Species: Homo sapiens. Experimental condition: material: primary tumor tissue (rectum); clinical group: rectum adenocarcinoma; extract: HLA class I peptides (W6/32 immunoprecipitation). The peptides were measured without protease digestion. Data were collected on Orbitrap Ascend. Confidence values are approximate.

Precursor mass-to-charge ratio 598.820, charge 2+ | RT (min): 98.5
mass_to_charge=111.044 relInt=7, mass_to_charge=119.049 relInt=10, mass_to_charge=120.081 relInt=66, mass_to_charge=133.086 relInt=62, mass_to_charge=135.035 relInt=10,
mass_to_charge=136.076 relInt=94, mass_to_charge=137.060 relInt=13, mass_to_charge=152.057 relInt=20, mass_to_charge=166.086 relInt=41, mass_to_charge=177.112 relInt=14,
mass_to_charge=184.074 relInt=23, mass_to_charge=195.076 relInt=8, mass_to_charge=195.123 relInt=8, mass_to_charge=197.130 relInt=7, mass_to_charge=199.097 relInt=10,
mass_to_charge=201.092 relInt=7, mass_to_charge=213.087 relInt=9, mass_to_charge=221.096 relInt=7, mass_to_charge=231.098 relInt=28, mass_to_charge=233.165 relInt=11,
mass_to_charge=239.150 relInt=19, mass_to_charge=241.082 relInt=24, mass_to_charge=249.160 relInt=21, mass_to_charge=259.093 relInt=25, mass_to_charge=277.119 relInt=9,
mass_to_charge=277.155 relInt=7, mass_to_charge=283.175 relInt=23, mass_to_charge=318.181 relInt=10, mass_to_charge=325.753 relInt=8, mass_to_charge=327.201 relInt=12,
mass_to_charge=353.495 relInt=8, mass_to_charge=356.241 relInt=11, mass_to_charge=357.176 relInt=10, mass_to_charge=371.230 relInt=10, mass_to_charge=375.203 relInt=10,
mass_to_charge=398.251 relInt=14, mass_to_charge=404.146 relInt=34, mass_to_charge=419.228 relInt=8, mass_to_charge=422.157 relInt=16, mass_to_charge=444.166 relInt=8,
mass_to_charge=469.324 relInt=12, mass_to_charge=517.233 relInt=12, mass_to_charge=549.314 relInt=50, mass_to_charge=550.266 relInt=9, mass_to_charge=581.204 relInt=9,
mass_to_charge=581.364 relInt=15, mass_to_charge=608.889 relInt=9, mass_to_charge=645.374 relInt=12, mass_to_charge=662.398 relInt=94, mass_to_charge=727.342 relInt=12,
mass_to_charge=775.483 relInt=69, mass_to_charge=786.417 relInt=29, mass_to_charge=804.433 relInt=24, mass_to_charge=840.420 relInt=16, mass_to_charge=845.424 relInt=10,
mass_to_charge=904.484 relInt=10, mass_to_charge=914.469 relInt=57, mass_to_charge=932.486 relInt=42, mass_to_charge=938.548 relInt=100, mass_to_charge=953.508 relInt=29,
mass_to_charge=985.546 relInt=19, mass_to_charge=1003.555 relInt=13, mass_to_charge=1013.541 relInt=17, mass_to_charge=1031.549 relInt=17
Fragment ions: 120.081 -> immonium F; 136.076 -> immonium Y; 166.086 -> y1+; 231.098 -> a2+; 241.082 -> b2-H2O+; 249.160 -> YL-CO internal; 259.093 -> b2+; 277.155 -> YL internal; 375.203 -> y3-H2O+; 398.251 -> LRQ internal; 404.146 -> b3-H2O+; 422.157 -> b3+; 517.233 -> b4-H2O+; 549.314 -> y4+; 645.374 -> y5-NH3+; 662.398 -> y5+; 775.483 -> y6+; 786.417 -> b6-H2O+; 804.433 -> b6+; 914.469 -> b7-H2O+; 932.486 -> b7+; 938.548 -> y7+; 1003.555 -> a8+; 1013.541 -> b8-H2O+; 1031.549 -> b8+
Matches:
* EEYLLRQVF (99%)
PTMs: none
Elemental formula: C56H85N13O16
Bond coverage: 7 of 8
From protein: Probable RNA/DNA demethylase ALKBH6 (ALKBH6, Q3KRA9)
Residues: 35-43
Precursor neutral mass: 1195.625 Da
Stretches of unproven order: none